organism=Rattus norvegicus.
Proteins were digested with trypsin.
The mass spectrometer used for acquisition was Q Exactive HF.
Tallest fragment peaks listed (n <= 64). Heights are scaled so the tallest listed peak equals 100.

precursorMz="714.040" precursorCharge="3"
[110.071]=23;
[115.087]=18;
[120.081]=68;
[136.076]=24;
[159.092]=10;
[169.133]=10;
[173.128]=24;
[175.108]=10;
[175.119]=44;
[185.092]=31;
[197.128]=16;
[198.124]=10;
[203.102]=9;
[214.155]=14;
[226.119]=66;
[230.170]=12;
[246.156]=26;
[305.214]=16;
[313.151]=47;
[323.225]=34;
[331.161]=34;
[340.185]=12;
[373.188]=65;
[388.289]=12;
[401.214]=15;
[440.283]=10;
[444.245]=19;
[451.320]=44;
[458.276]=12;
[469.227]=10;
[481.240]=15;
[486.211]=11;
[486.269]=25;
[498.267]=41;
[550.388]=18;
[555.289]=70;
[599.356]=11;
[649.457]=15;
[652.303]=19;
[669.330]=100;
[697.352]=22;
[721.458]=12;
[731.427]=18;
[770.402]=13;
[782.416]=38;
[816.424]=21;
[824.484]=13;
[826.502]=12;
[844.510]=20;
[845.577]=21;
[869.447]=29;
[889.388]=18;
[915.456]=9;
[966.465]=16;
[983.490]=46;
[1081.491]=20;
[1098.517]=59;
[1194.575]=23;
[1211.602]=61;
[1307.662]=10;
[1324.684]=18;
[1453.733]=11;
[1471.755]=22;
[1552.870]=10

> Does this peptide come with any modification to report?
No.

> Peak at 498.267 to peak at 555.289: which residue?
It works out to 57.022, which fits glycine (G) (residue mass 57.021).

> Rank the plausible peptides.
1) TTQIPQFILDNSLNGPPER (prob. 0.99)

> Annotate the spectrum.
175.119 = y1 +R, 401.214 = y3 +PE, 498.267 = y4 +P, 555.289 = y5 +G, 669.330 = y6 +N, 782.416 = y7 +L, 869.447 = y8 +S, 983.490 = y9 +N, 1098.517 = y10 +D, 1211.602 = y11 +L, 1324.684 = y12 +I, 203.102 = b2 +TT, 331.161 = b3 +Q, 444.245 = b4 +I, 816.424 = b7 +PQF, 481.240 = y4-NH3, 652.303 = y6-NH3, 966.465 = y9-NH3, 1081.491 = y10-NH3, 1194.575 = y11-NH3, 1307.662 = y12-NH3, 1453.733 = y13-H2O, 185.092 = b2-H2O, 313.151 = b3-H2O, 175.108 = a2, 198.124 = int PQ-CO, 226.119 = int PQ, 373.188 = int PQF, 486.269 = int IPQF, 599.356 = int PQFIL, 120.081 = immonium F

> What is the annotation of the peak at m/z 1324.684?
At m/z 1324.684: y12, corresponding to the last 12 residues (ILDNSLNGPPER), charge 1+.

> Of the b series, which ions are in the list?
b2, b3, b4 and b7.

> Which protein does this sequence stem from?
RNA helicase (Dhx57, A0A0G2JZH9), residues 673 to 691.

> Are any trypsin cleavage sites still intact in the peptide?
None.